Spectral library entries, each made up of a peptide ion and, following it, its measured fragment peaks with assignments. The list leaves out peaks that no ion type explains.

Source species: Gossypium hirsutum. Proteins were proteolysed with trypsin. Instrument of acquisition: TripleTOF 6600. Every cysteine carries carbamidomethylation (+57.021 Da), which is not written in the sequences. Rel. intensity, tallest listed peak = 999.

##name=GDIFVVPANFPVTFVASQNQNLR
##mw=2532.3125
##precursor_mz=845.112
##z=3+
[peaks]
120.081 | 48 = imm. F
175.119 | 32 = y1
247.144 | 41 = internal-FV
283.141 | 58 = internal-PAN
286.141 | 125 = b3
402.245 | 35 = y3
430.209 | 89 = internal-PANF
433.207 | 135 = b4
504.280 | 89 = a5
532.279 | 319 = b5
603.347 | 56 = a6
626.327 | 44 = internal-PANFPV
631.343 | 276 = b6
644.350 | 80 = y5
772.401 | 59 = y6
859.440 | 177 = y7
930.479 | 232 = y8
951.994 | 209 = y17²⁺
1001.531 | 73 = y18²⁺
1029.542 | 83 = y9
1176.618 | 47 = y10
1277.665 | 60 = y11
1473.783 | 204 = y13
1620.858 | 38 = y14
1884.961 | 134 = y17-H2O
1902.981 | 999 = y17
1984.017 | 35 = y18-H2O
2002.054 | 359 = y18
Estimated probability: 0.99

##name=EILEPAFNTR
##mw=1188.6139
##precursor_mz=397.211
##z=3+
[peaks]
120.081 | 656 = imm. F
215.139 | 176 = a2
225.120 | 44 = b2-H2O
243.135 | 325 = b2
276.168 | 113 = y2
338.209 | 203 = b3-H2O
340.189 | 105 = internal-LEP
356.216 | 44 = b3
373.177 | 55 = y3-NH3
390.211 | 855 = y3
467.255 | 157 = b4-H2O
485.260 | 305 = b4
520.250 | 67 = y4-NH3
537.278 | 999 = y4
564.302 | 125 = b5-H2O
582.314 | 60 = b5
608.324 | 61 = y5
635.337 | 100 = b6-H2O
653.354 | 219 = b6
705.370 | 140 = y6
947.491 | 78 = y8
1189.618 | 284 = precursor
Estimated probability: 0.99

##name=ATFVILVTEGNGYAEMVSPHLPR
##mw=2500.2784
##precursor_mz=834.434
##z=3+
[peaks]
120.081 | 144 = imm. F
272.170 | 189 = y2
302.151 | 330 = b3-H2O
320.165 | 244 = b3
419.225 | 456 = b4
532.306 | 271 = b5
619.362 | 163 = y5
645.393 | 190 = b6
706.399 | 124 = y6
744.460 | 135 = b7
879.420 | 413 = y16²⁺
985.499 | 156 = y18²⁺
1136.583 | 132 = y10
1527.725 | 335 = y14
1656.779 | 202 = y15
1757.807 | 755 = y16
1856.849 | 564 = y17
1969.991 | 999 = y18
2083.045 | 690 = y19
Estimated probability: 0.99